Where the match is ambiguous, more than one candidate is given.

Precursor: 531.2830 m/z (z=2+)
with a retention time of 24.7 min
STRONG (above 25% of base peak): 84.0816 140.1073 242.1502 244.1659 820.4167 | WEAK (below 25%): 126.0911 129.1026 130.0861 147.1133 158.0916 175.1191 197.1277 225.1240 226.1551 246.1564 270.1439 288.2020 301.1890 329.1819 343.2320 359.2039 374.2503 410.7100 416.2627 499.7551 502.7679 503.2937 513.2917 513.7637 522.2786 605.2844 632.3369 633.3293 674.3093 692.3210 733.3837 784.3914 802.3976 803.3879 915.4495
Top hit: GK(+56.03)STEEARK - fairly confident
Chemical formula: C43H76N14O17
Mass error: +0.2 ppm
Explained intensity: 50%
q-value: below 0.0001
Protein match: Glucose-6-phosphate isomerase (GPI, P06744)
Order not fixed by the main ion series: A7-R8
Fragment ions:
84.0816	imm. K-NH3
129.1026	y(1)-H2O
130.0861	y(1)-NH3
147.1133	y(1)
225.1240	b(2)-NH3
242.1502	b(2)
301.1890	a(3)
329.1819	b(3)
374.2503	y(3)
410.7100	y(7)(2+)
502.7679	y(8)(2+)
503.2937	y(4)
522.2786	prec-H2O(2+)
632.3369	y(5)
733.3837	y(6)
802.3976	y(7)-H2O
803.3879	y(7)-NH3
820.4167	y(7)
915.4495	b(8)

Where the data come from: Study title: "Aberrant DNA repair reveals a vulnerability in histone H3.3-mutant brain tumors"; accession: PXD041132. Species: Homo sapiens. Recorded for this sample: strain: U2OS; material: cells (histone gel bands from total extract). The proteins had been digested by trypsin. Acquisition details: instrument Q Exactive HF, fragmentation HCD.